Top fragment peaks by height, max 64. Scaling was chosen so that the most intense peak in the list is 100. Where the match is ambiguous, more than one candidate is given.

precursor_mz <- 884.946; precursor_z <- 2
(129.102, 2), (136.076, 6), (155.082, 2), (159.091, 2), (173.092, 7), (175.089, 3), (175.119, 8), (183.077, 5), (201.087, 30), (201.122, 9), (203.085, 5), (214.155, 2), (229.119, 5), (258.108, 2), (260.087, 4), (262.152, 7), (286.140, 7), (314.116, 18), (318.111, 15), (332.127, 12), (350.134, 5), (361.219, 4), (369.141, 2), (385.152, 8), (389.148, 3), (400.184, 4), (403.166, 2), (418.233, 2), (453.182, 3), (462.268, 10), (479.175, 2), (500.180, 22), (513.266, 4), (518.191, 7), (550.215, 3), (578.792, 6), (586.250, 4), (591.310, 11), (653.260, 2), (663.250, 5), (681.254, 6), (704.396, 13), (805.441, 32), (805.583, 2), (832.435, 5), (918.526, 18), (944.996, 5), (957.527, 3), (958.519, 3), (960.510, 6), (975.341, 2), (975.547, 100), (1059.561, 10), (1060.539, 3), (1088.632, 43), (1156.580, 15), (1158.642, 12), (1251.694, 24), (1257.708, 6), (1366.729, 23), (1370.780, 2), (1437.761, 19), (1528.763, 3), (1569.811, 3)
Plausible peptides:
1. EAMADYLGLTLETVSR [0.90]
2. EAMADYLGLTIETVSR [0.05]
I/L variants: identical fragment masses.
Modified residues: none | Chemical formula: C76H125N19O27S | Calculated mass: 1767.8713 Da | Share of listed intensity explained: 79% | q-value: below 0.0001 | Protein's organism: Paracoccus denitrificans | Precursor neutral mass: 1767.877 Da
Ion assignments under the best match:
(129.102, 2) = ?, (136.076, 6) = imm Y, (155.082, 2) = ?, (159.091, 2) = ?, (173.092, 7) = a2, (175.089, 3) = internal AM-CO, (175.119, 8) = y1, (183.077, 5) = b2-H2O, (201.087, 30) = b2, (201.122, 9) = internal TV, (203.085, 5) = internal AM, (214.155, 2) = ?, (229.119, 5) = ?, (258.108, 2) = ?, (260.087, 4) = ?, (262.152, 7) = y2, (286.140, 7) = ?, (314.116, 18) = b3-H2O, (318.111, 15) = internal MAD, (332.127, 12) = b3, (350.134, 5) = internal ADY, (361.219, 4) = y3, (369.141, 2) = ?, (385.152, 8) = b4-H2O, (389.148, 3) = internal AMAD, (400.184, 4) = ?, (403.166, 2) = b4, (418.233, 2) = ?, (453.182, 3) = ?, (462.268, 10) = y4, (479.175, 2) = ?, (500.180, 22) = b5-H2O, (513.266, 4) = ?, (518.191, 7) = b5, (550.215, 3) = ?, (578.792, 6) = ?, (586.250, 4) = ?, (591.310, 11) = y5, (653.260, 2) = a6, (663.250, 5) = b6-H2O, (681.254, 6) = b6, (704.396, 13) = y6, (805.441, 32) = y7, (805.583, 2) = ?, (832.435, 5) = ?, (918.526, 18) = y8, (944.996, 5) = ?, (957.527, 3) = ?, (958.519, 3) = y9-NH3, (960.510, 6) = ?, (975.341, 2) = ?, (975.547, 100) = y9, (1059.561, 10) = ?, (1060.539, 3) = ?, (1088.632, 43) = y10, (1156.580, 15) = ?, (1158.642, 12) = ?, (1251.694, 24) = y11, (1257.708, 6) = ?, (1366.729, 23) = y12, (1370.780, 2) = ?, (1437.761, 19) = y13, (1528.763, 3) = ?, (1569.811, 3) = ?

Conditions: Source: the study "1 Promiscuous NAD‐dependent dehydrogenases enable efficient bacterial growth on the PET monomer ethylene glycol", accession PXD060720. Species of origin: Paracoccus denitrificans SD1. The digestion used trypsin. Spectra were recorded on Orbitrap Exploris 480 using HCD fragmentation.